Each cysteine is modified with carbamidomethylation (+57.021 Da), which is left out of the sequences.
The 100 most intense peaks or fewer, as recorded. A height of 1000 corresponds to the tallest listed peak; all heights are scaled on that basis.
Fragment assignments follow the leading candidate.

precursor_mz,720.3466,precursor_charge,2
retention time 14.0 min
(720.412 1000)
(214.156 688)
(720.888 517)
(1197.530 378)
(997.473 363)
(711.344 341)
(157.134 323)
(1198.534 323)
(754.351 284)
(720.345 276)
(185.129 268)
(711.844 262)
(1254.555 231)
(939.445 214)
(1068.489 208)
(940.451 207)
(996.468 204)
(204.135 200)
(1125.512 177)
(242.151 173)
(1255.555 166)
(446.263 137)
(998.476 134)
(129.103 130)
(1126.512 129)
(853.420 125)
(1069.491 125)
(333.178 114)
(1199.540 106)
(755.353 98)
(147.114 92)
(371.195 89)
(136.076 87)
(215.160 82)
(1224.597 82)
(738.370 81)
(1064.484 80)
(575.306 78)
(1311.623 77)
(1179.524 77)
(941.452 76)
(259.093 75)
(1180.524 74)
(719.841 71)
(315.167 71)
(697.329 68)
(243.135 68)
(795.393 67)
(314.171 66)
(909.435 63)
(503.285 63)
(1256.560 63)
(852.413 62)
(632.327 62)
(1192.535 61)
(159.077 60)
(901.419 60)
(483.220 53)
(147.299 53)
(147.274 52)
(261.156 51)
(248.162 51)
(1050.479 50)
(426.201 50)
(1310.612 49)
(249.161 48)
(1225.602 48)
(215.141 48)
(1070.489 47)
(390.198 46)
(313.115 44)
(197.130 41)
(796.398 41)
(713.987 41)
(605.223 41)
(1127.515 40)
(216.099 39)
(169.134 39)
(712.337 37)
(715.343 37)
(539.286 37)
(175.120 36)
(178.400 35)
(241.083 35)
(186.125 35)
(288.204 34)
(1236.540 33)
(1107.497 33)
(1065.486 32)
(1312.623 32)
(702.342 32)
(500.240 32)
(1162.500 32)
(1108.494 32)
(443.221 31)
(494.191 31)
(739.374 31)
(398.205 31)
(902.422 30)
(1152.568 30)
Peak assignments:
175.120 → y1 +R
697.329 → y7
754.351 → y8 +G
853.420 → y9 +V
997.473 → y11 +GS
1224.597 → y14 +GGL
1311.623 → y15 +S
216.099 → b2 +QS
443.221 → b5 +GGL
313.115 → b4-NH3
426.201 → b5-NH3
483.220 → b6-NH3
711.344 → parent-H2O++
720.345 → parent++
315.167 → internal SGGL
711.844 → parent-H2O++ isotope
755.353 → y8 isotope
998.476 → y11 isotope
1225.602 → y14 isotope
1312.623 → y15 isotope
Call: QSGGLGSVGGSGSFSR
Chance of being right: 99%
Modifications: none; Mass error: -1.0 ppm; Intensity explained: 22%; Neutral mass: 1438.679 Da

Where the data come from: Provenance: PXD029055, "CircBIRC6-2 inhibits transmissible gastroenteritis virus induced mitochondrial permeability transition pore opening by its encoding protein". Source species: Sus scrofa domesticus. Porcine IPEC-J2 cells overexpressing Flag-tagged BIRC6-236aa were infected with the virus. Lysates were immunoprecipitated with anti-Flag or control IgG in two replicates to identify interacting proteins, and one run analysed BIRC6-236aa peptides. Digestion: trypsin. Peptides were fragmented with HCD and the spectra were recorded on Orbitrap Fusion Lumos.